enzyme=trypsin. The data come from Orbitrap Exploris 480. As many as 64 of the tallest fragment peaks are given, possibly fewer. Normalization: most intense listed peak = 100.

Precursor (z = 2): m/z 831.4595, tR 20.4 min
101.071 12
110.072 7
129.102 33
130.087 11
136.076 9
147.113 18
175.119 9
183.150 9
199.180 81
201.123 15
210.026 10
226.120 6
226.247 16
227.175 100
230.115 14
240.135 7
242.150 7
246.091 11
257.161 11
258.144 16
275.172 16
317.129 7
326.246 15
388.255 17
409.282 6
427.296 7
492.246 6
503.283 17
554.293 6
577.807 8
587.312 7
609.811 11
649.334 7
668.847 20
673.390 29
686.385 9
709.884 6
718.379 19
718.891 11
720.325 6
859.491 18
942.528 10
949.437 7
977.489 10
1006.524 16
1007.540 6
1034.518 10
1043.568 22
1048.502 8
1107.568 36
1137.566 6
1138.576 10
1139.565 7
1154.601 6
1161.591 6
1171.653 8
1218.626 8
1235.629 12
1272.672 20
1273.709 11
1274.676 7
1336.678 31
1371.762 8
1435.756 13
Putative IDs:
1) LIVTQTM[Oxidation]K[Carboxymethyl]GLDIQK 75%
Neutral mass: 1660.904 Da
Ion assignments:
b_2 227.18
a_2 199.18
y_9 1107.57
y_1-H2O 129.10
y_11 1336.68
y_6 673.39
y_11^2+ 668.85
y_12^2+ 718.38
y_7 859.49
y_1 147.11
y_4 503.28
y_3 388.26
y_2 275.17
y_2-NH3 258.14
y_8 1006.52
b_3 326.25
int(VT) 201.12
int(TQ) 230.12
y_12 1435.76
Imm-Q 101.07
y_10 1235.63
y_2-H2O 257.16
y_10-NH3^2+ 609.81
y_1-NH3 130.09
y_8-CH4SO 942.53
y_10-NH3 1218.63
int(IQ) 242.15
b_4 427.30
b_11 1274.68
y_9^2+ 554.29
b_4-H2O 409.28